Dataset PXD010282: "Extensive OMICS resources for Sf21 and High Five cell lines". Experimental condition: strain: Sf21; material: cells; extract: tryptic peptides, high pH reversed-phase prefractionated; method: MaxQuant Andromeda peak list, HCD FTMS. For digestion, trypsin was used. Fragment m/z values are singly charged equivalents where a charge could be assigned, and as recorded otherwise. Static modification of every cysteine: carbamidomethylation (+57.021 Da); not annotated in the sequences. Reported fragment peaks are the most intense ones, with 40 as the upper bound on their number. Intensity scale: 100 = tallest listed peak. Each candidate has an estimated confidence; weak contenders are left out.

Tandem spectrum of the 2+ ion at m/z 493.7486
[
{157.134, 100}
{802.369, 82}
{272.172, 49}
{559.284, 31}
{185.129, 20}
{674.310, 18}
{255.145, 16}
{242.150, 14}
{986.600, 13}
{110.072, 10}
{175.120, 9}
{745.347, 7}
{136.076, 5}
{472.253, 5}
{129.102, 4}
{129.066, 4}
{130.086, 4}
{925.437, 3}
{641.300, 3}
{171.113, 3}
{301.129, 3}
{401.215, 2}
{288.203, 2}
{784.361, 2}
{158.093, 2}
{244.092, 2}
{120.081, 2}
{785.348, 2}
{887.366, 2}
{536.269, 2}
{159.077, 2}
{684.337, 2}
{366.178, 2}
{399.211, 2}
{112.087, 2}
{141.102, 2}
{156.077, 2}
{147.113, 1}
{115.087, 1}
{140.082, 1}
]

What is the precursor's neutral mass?
985.483 Da, from (m/z − 1.00728) × 2.

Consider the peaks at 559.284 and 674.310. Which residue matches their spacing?
It works out to 115.026, which fits aspartate (D) (residue mass 115.027).

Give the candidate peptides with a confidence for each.
1. AIGADSAEPR (firm, 99%)

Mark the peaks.
175.120	y1
272.172	y2
401.215	y3
472.253	y4
559.284	y5
674.310	y6
745.347	y7
802.369	y8
185.129	b2
242.150	b3
158.093	y1-NH3
255.145	y2-NH3
784.361	y8-H2O
785.348	y8-NH3
157.134	a2
129.066	int. GA
159.077	int. SA
171.113	int. IG
244.092	int. GAD
112.087	imm(R-NH3)

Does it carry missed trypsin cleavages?
Count: 0.